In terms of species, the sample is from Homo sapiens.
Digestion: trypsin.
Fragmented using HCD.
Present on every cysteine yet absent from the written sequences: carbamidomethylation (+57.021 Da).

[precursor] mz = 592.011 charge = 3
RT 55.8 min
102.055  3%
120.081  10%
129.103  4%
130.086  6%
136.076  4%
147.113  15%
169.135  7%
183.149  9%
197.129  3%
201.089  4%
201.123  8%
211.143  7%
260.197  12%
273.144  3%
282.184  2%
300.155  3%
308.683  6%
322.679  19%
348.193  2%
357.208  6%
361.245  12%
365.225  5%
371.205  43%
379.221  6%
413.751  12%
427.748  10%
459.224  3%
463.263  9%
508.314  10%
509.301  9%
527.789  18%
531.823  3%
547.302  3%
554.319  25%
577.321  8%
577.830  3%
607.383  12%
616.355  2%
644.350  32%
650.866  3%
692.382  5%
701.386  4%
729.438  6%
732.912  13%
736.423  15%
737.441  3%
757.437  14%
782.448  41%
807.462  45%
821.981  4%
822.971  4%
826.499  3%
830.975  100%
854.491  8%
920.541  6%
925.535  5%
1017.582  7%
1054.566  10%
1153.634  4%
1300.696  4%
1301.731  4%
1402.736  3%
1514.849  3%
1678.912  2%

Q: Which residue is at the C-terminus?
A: Lysine, written K.

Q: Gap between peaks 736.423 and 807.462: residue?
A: Gap: 71.039 | Match: alanine (A) | Residue mass: 71.037

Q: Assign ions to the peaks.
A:
y15(2+)	830.975
y7	807.462
y14(2+)	782.448
internal PVSRGF	644.350
y15(3+)	554.319
y6	736.423
y1	147.113
b7	757.437
y13(2+)	732.912
y5	607.383
y3	361.245
y2	260.197
y4	508.314
b8(2+)	427.748
imm F	120.081
y9(2+)	509.301
a2	183.149
b8	854.491
b2	211.143
internal PV-28	169.135
b7(2+)	379.221
y8	920.541
y1-17	130.086
a7	729.438
internal AE	201.089
y1-18	129.103
internal AEV	300.155
imm E	102.055
internal PV	197.129
a8	826.499
b14	1514.849
internal PIA	282.184
internal VFT	348.193

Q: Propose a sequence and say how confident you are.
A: IPVSRGFPIAEVFTLK [0.99]